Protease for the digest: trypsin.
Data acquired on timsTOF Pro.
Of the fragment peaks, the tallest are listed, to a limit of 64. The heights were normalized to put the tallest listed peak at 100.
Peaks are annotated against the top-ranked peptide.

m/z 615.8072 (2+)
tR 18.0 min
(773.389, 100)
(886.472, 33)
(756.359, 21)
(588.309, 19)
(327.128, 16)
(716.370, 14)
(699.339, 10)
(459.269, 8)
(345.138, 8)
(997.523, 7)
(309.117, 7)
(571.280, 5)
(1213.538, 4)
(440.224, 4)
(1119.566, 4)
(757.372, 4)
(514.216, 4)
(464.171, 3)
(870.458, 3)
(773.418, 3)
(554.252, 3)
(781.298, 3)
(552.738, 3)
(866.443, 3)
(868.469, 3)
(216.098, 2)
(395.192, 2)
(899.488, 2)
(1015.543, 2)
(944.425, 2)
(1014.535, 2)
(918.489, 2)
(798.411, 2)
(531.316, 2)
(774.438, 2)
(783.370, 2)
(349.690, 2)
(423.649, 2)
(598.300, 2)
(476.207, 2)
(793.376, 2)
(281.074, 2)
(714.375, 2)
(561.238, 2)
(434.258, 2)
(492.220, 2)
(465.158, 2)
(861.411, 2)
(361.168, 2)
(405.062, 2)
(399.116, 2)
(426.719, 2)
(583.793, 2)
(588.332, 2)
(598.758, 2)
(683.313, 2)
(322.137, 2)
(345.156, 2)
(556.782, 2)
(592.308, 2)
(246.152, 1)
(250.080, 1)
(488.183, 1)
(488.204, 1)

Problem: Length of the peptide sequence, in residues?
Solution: 11 residues.

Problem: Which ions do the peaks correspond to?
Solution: 246.152 is y2 +AR; 459.269 is y4 +VN; 588.309 is y5 +E; 716.370 is y6 +Q; 773.389 is y7 +G; 886.472 is y8 +L; 1014.535 is y9 +Q; 345.138 is b3 +ESQ; 571.280 is y5-NH3; 699.339 is y6-NH3; 756.359 is y7-NH3; 868.469 is y8-H2O; 997.523 is y9-NH3; 327.128 is b3-H2O; 216.098 is internal SQ; 1015.543 is y9 isotope

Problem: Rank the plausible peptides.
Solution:
- ESQLGQEVNAR 99%

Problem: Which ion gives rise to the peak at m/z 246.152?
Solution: The peak at m/z 246.152 is y2: the last 2 residues (AR), charge 1+.

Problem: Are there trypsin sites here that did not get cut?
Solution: Zero missed sites.

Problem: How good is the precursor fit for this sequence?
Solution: Calculated m/z: 615.8073; error: -0.1 ppm.